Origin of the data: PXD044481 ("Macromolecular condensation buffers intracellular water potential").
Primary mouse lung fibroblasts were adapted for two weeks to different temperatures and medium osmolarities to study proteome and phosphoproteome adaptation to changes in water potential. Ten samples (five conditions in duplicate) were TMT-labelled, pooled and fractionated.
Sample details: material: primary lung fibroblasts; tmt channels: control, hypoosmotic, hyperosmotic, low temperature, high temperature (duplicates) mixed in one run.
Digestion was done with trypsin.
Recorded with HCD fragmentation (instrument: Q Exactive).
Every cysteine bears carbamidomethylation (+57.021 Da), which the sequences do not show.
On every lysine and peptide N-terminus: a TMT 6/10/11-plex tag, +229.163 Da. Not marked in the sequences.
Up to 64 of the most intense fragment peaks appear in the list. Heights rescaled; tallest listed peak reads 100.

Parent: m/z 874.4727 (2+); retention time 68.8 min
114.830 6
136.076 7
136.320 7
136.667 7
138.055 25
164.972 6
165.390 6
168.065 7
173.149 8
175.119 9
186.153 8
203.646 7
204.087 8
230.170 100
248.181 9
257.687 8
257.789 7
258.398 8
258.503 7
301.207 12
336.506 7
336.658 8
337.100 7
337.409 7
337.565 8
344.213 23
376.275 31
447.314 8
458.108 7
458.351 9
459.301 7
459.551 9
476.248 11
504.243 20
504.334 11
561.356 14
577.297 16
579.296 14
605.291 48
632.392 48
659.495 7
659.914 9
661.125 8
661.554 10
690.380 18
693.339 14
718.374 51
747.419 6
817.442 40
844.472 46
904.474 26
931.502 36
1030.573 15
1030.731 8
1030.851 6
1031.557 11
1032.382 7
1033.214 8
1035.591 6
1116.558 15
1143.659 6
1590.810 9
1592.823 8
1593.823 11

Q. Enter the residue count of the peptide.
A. It contains 13 residues.

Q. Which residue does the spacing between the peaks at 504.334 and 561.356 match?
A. The difference is 57.022, which corresponds to glycine (G), residue mass 57.021.

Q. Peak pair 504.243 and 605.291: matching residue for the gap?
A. They sit 101.048 apart, and that matches threonine (T) (residue mass 101.048).

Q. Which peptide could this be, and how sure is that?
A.
1. NCTIVSPDAGGAK: 99%

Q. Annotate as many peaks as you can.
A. {"230.17": "tag ion", "718.37": "b4", "605.29": "b3", "632.39": "y5", "844.47": "y7", "817.44": "b5", "931.50": "y8", "376.28": "y1", "904.47": "b6", "344.21": "b1", "504.24": "b2", "690.38": "a4", "577.30": "a3", "1030.57": "y9", "1116.56": "b8", "561.36": "y4", "504.33": "y3", "476.25": "a2", "447.31": "y2", "1143.66": "y10", "747.42": "y6"}